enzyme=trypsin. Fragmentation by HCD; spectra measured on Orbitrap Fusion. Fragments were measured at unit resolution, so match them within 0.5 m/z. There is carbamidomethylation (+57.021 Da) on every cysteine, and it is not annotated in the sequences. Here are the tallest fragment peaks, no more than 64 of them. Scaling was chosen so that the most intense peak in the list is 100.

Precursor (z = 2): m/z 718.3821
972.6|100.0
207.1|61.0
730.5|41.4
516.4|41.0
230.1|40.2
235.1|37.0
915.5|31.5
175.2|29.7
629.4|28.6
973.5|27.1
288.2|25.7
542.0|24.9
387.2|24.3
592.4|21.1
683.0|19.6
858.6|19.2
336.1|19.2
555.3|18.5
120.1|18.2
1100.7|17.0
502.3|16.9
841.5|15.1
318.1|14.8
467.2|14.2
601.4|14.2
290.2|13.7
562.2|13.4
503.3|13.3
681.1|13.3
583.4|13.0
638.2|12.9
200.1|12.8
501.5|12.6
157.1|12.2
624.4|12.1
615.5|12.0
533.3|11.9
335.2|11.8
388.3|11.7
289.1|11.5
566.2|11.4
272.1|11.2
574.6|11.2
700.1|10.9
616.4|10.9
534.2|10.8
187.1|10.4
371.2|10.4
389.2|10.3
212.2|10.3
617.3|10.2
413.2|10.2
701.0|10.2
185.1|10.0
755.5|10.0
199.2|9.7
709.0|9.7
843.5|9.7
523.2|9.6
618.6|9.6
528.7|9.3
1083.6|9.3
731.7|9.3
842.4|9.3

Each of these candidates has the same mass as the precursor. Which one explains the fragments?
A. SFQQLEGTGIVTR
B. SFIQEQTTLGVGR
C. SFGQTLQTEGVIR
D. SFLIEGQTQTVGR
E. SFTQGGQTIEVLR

Candidate E, SFTQGGQTIEVLR.

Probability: 0.99
Peak labels:
imm(F): 120.1
y1-H2O: 157.1
y1: 175.2
a2: 207.1
b2: 235.1
y2: 288.2
b3-H2O: 318.1
b3: 336.1
y3: 387.2
y4: 516.4
y11^2: 601.4
y5: 629.4
y6: 730.5
y6 isotope: 731.7
y7-NH3: 841.5
y7-NH3 isotope: 842.4
y7: 858.6
y8: 915.5
y9: 972.6
y9 isotope: 973.5
y10-NH3: 1083.6
y10: 1100.7